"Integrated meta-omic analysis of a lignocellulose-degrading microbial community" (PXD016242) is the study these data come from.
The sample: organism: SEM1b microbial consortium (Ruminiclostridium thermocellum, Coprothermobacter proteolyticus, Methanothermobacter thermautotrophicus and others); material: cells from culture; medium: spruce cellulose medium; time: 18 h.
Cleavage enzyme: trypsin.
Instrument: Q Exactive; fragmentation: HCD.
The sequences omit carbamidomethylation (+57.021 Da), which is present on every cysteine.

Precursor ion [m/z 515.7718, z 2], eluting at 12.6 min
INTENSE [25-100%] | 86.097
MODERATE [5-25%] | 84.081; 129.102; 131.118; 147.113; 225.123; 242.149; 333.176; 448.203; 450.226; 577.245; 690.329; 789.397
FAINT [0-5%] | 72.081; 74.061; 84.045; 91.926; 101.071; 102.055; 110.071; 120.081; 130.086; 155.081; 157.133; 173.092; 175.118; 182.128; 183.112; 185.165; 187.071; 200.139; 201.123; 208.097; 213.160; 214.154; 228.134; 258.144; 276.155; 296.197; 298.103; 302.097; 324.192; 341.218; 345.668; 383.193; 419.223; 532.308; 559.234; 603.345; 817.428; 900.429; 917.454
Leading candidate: unknown